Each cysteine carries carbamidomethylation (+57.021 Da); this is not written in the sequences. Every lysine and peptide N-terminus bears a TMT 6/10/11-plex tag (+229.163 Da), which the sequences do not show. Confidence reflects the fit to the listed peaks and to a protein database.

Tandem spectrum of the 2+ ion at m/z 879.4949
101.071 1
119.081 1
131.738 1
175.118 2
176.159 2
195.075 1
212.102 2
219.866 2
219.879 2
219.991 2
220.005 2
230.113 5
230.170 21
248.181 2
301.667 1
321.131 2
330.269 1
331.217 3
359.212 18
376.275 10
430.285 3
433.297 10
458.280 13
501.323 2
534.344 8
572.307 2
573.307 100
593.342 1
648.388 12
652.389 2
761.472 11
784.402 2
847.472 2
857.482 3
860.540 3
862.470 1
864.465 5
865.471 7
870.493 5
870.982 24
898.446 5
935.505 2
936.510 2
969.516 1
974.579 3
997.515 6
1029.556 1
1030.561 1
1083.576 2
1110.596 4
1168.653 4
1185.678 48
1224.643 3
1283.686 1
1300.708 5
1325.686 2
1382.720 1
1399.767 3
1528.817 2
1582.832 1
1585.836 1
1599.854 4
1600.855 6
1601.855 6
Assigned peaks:
212.102  int. PN
230.170  whole tag
331.217  a1
359.212  b1
376.275  y1
430.285  a2
433.297  y2
458.280  b2
534.344  y3
573.307  b3
593.342  y9²⁺
648.388  y4
761.472  y5
784.402  b5
860.540  y6
870.493  precursor-H2O²⁺
870.982  precursor-NH3²⁺
898.446  b6
969.516  a7
974.579  y7
997.515  b7
1110.596  b8
1168.653  y9-NH3
1185.678  y9
1224.643  b9
1283.686  y10-NH3
1300.708  y10
1325.686  b10
1382.720  b11
1399.767  y11
Leading candidate: EVDPNNVLNTGK (very strong, 99%)
Monoisotopic mass: 1756.9725 Da
Cleavages seen: 10 of 11
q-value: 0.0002
Stretches of unproven order: P4-N5

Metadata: In terms of species, the sample is from Oceanidesulfovibrio marinus. Sample details: run type: fraction series; strain: CS1; material: cells. Digestion of the proteins employed trypsin. The fragmentation method was HCD, and the measurements were made on Q Exactive Plus.